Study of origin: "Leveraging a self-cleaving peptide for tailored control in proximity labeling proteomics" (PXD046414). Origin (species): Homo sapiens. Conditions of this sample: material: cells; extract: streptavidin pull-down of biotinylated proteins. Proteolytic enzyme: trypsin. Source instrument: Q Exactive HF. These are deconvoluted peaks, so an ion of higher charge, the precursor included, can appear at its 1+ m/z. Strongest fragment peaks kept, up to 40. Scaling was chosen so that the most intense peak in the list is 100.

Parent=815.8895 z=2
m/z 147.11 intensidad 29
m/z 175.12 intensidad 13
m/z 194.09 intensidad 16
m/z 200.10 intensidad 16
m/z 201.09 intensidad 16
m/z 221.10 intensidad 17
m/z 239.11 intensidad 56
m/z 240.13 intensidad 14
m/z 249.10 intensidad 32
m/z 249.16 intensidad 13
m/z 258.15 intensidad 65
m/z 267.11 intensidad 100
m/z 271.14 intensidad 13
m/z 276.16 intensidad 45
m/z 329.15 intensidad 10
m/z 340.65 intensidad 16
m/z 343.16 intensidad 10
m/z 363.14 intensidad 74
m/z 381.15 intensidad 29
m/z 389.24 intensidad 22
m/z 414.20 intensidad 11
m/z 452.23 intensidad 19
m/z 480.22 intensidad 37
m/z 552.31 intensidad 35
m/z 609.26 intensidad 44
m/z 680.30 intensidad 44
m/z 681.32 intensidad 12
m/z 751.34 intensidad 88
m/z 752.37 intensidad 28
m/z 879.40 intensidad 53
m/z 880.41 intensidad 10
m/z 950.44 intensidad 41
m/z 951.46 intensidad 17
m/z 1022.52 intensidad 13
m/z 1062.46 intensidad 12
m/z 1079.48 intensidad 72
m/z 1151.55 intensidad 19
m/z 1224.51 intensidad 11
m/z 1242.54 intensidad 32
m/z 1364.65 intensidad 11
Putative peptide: HENVEAAQAEYIEK - very strong, 99%
Formula: C70H107N19O26; Precursor mass error: +0.6 ppm; Share of listed intensity explained: 89%; Cleavages seen: 12 of 13; Specificity: one end was not made by the enzyme; Residues whose order the peaks leave open: H1-E2
Peaks accounted for: 147.11 (y1); 200.10 (int AQ); 201.09 (int EA); 239.11 (a2); 249.10 (b2-H2O); 258.15 (y2-H2O); 267.11 (b2); 271.14 (int AAQ); 276.16 (y2); 329.15 (int QAE); 343.16 (int ENV); 363.14 (b3-H2O); 381.15 (b3); 389.24 (y3); 414.20 (int NVEA); 452.23 (a4); 480.22 (b4); 552.31 (y4); 609.26 (b5); 680.30 (b6); 751.34 (b7); 752.37 (y6); 879.40 (b8); 950.44 (b9); 1022.52 (y9); 1062.46 (b10-NH3); 1079.48 (b10); 1151.55 (y10); 1224.51 (b11-H2O); 1242.54 (b11); 1364.65 (y12)